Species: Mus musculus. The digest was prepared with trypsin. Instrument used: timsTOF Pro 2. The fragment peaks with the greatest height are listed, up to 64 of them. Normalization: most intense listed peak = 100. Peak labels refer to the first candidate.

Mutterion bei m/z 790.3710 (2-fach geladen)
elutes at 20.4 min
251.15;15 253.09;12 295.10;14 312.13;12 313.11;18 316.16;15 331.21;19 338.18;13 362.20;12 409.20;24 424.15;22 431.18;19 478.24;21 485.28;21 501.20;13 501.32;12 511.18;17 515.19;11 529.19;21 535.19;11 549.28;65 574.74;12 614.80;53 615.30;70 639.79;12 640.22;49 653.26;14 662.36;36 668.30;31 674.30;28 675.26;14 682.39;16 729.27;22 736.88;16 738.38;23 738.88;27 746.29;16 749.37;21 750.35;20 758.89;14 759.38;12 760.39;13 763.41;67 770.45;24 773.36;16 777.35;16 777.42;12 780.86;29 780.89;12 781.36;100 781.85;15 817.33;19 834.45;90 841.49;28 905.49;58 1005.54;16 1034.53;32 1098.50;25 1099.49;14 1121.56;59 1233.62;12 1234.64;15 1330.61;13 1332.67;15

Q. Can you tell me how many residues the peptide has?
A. The peptide is 16 residues long.

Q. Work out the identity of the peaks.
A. {"parent-18^2+": 781.36, "y8": 834.45, "y7": 763.41, "y5": 549.28, "y11": 1121.56, "y9": 905.49, "y6": 662.36, "y10": 1034.53, "y9-64": 841.49, "y8-64": 770.45, "b8-17": 729.27, "y4": 478.24, "b6-17": 529.19, "y5-64": 485.28, "y3": 331.21, "b9": 817.33, "b4-17": 313.11, "b8": 746.29, "parent-17^2+": 781.85, "b7": 675.26, "b14-18": 1330.61, "b4-18": 312.13}

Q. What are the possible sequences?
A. QGGSESEAATLAM[+15.9949]VGR, probability 0.99